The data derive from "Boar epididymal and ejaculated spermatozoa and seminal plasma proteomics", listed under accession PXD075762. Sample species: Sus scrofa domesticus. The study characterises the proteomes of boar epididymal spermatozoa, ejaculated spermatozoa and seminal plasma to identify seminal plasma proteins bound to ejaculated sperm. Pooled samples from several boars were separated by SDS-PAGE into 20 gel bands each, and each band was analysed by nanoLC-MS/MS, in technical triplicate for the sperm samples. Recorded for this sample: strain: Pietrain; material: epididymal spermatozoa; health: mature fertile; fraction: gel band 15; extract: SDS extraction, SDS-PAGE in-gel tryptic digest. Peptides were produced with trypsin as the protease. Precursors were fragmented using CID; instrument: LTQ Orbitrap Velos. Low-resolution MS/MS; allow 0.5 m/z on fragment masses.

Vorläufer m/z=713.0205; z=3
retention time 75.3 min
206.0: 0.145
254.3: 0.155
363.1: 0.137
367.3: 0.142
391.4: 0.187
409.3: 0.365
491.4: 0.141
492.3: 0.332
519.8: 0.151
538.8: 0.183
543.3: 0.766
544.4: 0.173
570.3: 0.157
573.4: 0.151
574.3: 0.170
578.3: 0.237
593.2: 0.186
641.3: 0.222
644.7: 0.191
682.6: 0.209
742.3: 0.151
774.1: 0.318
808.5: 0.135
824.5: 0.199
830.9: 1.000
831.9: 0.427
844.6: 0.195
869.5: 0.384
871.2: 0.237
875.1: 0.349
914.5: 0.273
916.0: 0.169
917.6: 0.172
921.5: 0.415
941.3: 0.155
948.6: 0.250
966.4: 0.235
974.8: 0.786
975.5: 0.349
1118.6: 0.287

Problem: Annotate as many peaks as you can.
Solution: y7 = 824.5; y8 = 921.5; y10++ = 578.3; y13++ = 774.1; y14++ = 830.9; y16++ = 917.6; y17++ = 974.8; b3 = 391.4; b7 = 869.5; y3-NH3 = 409.3; b5-H2O = 573.4; b5-NH3 = 574.3; a3 or y6++ = 363.1

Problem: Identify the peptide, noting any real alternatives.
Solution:
- (+42.01)-M(+15.99)NSSLDYLAYPVIVSNHR [very high]

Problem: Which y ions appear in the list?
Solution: y7, y8, y10, y13, y14, y16 and y17.